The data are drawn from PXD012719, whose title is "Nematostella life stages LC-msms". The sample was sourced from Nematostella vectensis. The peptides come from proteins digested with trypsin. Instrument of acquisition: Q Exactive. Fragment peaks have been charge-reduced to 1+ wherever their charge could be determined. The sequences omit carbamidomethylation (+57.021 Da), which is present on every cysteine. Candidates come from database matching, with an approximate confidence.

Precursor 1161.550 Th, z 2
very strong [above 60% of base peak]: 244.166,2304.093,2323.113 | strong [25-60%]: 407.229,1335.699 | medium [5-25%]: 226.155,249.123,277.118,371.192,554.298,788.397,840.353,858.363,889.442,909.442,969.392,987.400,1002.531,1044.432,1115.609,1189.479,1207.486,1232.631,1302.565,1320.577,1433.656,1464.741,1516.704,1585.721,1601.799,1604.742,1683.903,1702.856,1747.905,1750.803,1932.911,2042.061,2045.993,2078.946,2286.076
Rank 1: EFLDDTHEGYIITSFFYPK 99%
Mods: none | Monoisotopic mass: 2321.0892 Da | Bonds covered: 15 of 18 | Protein's organism: Nematostella vectensis | Residues whose order the peaks leave open: E1-F2, S14-F15, P18-K19
Assigned peaks: 226.16 y2-H2O, 244.17 y2, 249.12 a2, 277.12 b2, 407.23 y3, 554.30 y4, 788.40 y6, 840.35 b7-H2O, 858.36 b7, 889.44 y7, 909.44 y15^2, 969.39 b8-H2O, 987.40 b8, 1002.53 y8, 1044.43 b9, 1115.61 y9, 1189.48 b10-H2O, 1207.49 b10, 1302.57 b11-H2O, 1320.58 b11, 1335.70 y11, 1433.66 b12, 1464.74 y12, 1516.70 b13-H2O, 1601.80 y13, 1702.86 y14, 1750.80 b15-H2O, 1932.91 y16, 2045.99 y17, 2078.95 b17